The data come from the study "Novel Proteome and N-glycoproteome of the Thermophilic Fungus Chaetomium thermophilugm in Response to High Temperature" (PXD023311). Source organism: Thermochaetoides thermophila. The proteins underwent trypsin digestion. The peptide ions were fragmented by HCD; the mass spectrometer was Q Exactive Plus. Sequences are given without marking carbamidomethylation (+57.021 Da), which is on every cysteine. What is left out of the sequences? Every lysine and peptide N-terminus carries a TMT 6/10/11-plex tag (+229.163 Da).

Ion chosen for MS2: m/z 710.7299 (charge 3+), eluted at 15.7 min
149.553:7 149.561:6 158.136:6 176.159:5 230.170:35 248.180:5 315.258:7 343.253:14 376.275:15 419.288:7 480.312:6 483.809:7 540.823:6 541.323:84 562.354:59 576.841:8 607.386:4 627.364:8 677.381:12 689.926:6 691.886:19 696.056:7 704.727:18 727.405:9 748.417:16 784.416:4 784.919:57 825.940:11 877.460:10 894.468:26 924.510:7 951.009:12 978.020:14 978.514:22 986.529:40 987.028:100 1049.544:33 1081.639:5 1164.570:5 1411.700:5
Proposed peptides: {"LHKEDATEADWK": "very high"}
PTMs: only the fixed ones
Formula: C87[13C]12H155N20[15N]3O28
Theoretical neutral mass: 2129.1726 Da
Precursor mass error: -2.2 ppm
Matched intensity: 67%
From protein: inositol-3-phosphate synthase (CTHT_0052500, G0SDP4)
Position in protein: 483-494
Organism: Chaetomium thermophilum
Residues the ladder does not order: none
Interpreted peaks: cleaved tag = 230.170, a1 = 315.258, b1 = 343.253, y1 = 376.275, b3^2+ = 419.288, b2 = 480.312, b4^2+ = 483.809, b5^2+ = 541.323, y2 = 562.354, b6^2+ = 576.841, b7^2+ = 627.364, y3 = 677.381, b8^2+ = 691.886, p-18^3+ = 704.727, b9^2+ = 727.405, y4 = 748.417, b10^2+ = 784.919, y10^2+ = 825.940, y5 = 877.460, y11^2+ = 894.468, y6 = 978.514, y7 = 1049.544, b5 = 1081.639, y8 = 1164.570